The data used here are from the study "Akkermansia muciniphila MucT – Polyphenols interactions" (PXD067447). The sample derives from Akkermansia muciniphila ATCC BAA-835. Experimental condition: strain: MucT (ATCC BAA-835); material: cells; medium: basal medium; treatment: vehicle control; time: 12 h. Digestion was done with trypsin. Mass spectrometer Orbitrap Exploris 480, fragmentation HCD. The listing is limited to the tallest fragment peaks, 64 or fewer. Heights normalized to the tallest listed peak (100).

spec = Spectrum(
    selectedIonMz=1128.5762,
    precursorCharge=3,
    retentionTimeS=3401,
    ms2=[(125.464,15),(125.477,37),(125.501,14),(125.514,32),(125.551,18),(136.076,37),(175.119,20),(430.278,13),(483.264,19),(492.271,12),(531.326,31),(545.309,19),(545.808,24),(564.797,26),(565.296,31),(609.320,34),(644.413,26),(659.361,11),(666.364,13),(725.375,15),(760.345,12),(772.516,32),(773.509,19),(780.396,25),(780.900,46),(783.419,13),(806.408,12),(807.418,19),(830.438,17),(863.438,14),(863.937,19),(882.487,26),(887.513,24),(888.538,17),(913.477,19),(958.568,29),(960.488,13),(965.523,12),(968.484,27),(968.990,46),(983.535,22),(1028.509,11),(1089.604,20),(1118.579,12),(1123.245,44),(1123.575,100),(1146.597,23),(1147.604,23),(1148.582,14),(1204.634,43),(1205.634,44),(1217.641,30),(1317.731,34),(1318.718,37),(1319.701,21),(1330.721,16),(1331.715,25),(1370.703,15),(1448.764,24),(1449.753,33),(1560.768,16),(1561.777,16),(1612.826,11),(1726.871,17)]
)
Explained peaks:
780.90  b14 2+ isotope
968.99  b17 2+ isotope
1205.63  y11 isotope
1204.63  y11
136.08  imm. Y
609.32  b11 2+
1317.73  y12
531.33  y5
565.30  b10-NH3 2+
1217.64  b11
958.57  y9
968.48  b17 2+
644.41  y6
882.49  b8
564.80  b10-H2O 2+
1331.72  b12 isotope
780.40  b14 2+
1448.76  y13
545.81  y10 2+ isotope
1147.60  b10 isotope
1146.60  b10
983.54  b9
175.12  y1
1089.60  y10
863.94  y15 2+ isotope
545.31  y10 2+
483.26  b9-H2O 2+
1330.72  b12
863.44  y15 2+
430.28  y4
783.42  b7
806.41  y14 2+
492.27  b9 2+
965.52  b9-H2O
659.36  y12 2+
Proposed sequence: RPLSPTMVTYALNDVNYMLDMADKLTAALR, 99%
Mass error: -0.6 ppm; Share of listed intensity explained: 57%; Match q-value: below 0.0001; Species: Akkermansia muciniphila; Measured neutral mass: 3382.707 Da; Residues the ladder does not order: R1-M7, N13-D14, A22-K24, A27-L29